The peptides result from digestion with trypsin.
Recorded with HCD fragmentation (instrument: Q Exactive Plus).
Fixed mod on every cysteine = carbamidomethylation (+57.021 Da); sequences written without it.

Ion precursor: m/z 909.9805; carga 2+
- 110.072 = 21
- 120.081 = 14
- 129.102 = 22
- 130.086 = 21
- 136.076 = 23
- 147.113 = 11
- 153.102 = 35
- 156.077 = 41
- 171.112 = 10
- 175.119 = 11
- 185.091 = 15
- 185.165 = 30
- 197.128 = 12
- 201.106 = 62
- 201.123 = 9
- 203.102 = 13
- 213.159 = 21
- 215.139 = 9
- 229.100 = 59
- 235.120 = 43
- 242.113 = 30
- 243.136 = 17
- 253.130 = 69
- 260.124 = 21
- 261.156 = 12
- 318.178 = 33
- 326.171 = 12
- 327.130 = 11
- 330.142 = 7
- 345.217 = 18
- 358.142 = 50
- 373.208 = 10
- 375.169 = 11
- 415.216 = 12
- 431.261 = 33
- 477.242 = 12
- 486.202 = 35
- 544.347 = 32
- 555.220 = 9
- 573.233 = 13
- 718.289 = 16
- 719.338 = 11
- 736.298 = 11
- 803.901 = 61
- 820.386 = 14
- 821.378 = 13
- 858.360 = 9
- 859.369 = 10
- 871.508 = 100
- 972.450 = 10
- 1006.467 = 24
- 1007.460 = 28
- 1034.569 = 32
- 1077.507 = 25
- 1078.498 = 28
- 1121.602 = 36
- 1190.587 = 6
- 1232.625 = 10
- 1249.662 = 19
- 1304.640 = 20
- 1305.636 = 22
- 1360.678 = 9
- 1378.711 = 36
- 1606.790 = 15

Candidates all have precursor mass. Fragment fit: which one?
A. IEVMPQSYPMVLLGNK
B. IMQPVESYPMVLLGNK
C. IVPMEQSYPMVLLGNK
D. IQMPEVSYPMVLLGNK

The answer is C. Matches (b and y ions) = 10 for A, 8 for B, 13 for C and 8 for D.

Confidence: confident
Ion assignments: 129.10 -> y1-H2O | 130.09 -> y1-NH3 | 136.08 -> imm. Y | 147.11 -> y1 | 185.17 -> a2 | 213.16 -> b2 | 261.16 -> y2 | 318.18 -> y3 | 358.14 -> internal-PME | 431.26 -> y4 | 486.20 -> internal-PMEQ | 544.35 -> y5 | 573.23 -> internal-PMEQS | 736.30 -> internal-PMEQSY | 803.90 -> y14 2+ | 871.51 -> y8 | 1034.57 -> y9 | 1121.60 -> y10 | 1232.63 -> y11-NH3 | 1249.66 -> y11 | 1360.68 -> y12-H2O | 1378.71 -> y12 | 1606.79 -> y14